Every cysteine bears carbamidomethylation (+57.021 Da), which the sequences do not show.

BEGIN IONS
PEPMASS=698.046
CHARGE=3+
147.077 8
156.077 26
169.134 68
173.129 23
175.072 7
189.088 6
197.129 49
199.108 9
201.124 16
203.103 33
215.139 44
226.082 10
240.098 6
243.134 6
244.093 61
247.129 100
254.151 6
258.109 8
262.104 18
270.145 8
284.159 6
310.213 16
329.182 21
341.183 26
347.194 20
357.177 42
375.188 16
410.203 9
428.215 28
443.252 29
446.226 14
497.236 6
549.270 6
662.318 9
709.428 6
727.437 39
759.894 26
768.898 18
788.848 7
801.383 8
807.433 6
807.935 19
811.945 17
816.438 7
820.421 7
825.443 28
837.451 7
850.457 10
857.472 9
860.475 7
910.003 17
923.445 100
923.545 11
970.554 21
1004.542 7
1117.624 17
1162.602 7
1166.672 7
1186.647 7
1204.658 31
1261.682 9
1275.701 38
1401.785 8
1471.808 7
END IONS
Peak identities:
923.445: b9
247.129: y2
169.134: PV-CO internal
244.093: b3-H2O
197.129: PV internal
357.177: b4-H2O
443.252: y4
428.215: b5-H2O
825.443: b16++
759.894: b15-H2O++
341.183: KDP internal
173.129: SI-CO internal
347.194: a4
768.898: b15++
262.104: b3
375.188: b4
310.213: LPV internal
201.124: SI internal
446.226: b5
662.318: b7-H2O
1261.682: b12
147.077: a2
816.438: b16-H2O++
175.072: b2
189.088: ST internal
Rank 1: SSSIASFKDPKISTSLPVLD 90%
Modified residues: none
Backbone bonds with an ion: 9 of 19
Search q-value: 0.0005
From protein: Plastin-2 (Lcp1, Q61233)
Residues: 535-554
Order not shown by the fragments: S6-D9, P10-I12, S13-S15, P17-V18, L19-D20

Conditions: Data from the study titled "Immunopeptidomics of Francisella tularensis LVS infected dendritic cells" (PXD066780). Protease digestion: not performed. Instrument for these spectra: Q Exactive.